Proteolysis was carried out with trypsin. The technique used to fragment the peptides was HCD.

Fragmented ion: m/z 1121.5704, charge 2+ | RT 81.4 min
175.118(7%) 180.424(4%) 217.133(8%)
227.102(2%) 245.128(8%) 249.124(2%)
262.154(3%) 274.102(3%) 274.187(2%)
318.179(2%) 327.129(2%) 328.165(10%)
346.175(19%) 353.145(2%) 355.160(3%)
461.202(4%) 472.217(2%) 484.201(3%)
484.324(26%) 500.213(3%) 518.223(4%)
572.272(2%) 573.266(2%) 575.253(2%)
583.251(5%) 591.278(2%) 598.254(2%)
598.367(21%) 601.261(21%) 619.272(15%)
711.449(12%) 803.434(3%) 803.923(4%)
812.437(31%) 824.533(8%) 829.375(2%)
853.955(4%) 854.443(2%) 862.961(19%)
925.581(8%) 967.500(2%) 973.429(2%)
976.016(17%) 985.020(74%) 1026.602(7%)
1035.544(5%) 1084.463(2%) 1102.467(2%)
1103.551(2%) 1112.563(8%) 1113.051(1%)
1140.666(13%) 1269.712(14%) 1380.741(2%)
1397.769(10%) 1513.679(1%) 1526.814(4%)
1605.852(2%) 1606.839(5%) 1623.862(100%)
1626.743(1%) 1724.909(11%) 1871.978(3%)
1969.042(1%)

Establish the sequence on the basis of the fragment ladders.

The neutral mass is 2241.126 Da for the 2+ precursor at m/z 1121.5704.

In the y series, reading runs from the C-terminus and begins at water plus a proton (19.018):
y1 175.118: +156.100 = R
y2 274.187: +99.069 = V
y4 484.324: +210.137 = a gap that may be L/I + P (this step gives no order)
y5 598.367: +114.043 = N
y6 711.449: +113.082 = L/I
y7 824.533: +113.084 = L/I
y8 925.581: +101.048 = T
y10 1140.666: +215.085 = a gap that may be N + T, or Q + S (this step gives no order)
y11 1269.712: +129.046 = E
y12 1397.769: +128.057 = Q
y13 1526.814: +129.045 = E
y14 1623.862: +97.048 = P
y15 1724.909: +101.047 = T
y16 1871.978: +147.069 = F
y17 1969.042: +97.064 = P
Beyond the last y ion, up to the whole peptide (MH+): 273.09 = a gap that may be S + W (this step gives no order)

Take a proton (1.007) as the start and read the b series from the N-terminus:
b 274.102: +273.095 = a gap that may be S + W (this step gives no order)
b 518.223: +244.121 = a gap that may be F + P, or L/I + M (this step gives no order)
b 619.272: +101.049 = T
b 973.429: +354.157 = residues left unassigned
b 1102.467: +129.038 = E

Putting the steps together: <273.095>PFTPEQE<215.085>TLLN<210.137>VR. This is not a full sequence. L stands for leucine or isoleucine, which have the same mass.

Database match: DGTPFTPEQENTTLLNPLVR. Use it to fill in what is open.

Gap 273.095 -> DGT (273.096)
Gap 215.085 -> NT (215.091)
Gap 210.137 -> PL (210.137)
Peptide mass: 2241.128 Da (calculated).

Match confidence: 99%
Fragment matches: 175.12 (y1+) | 217.13 (internal PF-CO) | 227.10 (internal PE) | 245.13 (internal PF) | 249.12 (internal FT) | 274.10 (b3+) | 274.19 (y2+) | 328.17 (internal TPF-H2O) | 346.18 (internal TPF) | 353.15 (b4-H2O+) | 355.16 (internal PEQ) | 484.20 (internal PEQE) | 484.32 (y4+) | 500.21 (b5-H2O+) | 518.22 (b5+) | 572.27 (internal PFTPE) | 591.28 (a6+) | 598.37 (y5+) | 601.26 (b6-H2O+) | 619.27 (b6+) | 711.45 (y6+) | 803.43 (y14-H2O++) | 803.92 (y14-NH3++) | 812.44 (y14++) | 824.53 (y7+) | 853.96 (y15-H2O++) | 854.44 (y15-NH3++) | 862.96 (y15++) | 925.58 (y8+) | 973.43 (b9+) | 976.02 (y17-H2O++) | 985.02 (y17++) | 1035.54 (y18++) | 1084.46 (b10-H2O+) | 1102.47 (b10+) | 1112.56 (precursor-H2O++) | 1113.05 (precursor-NH3++) | 1140.67 (y10+) | 1269.71 (y11+) | 1380.74 (y12-NH3+) | 1397.77 (y12+) | 1513.68 (b14-H2O+) | 1526.81 (y13+) | 1605.85 (y14-H2O+) | 1606.84 (y14-NH3+) | 1623.86 (y14+) | 1724.91 (y15+) | 1871.98 (y16+) | 1969.04 (y17+)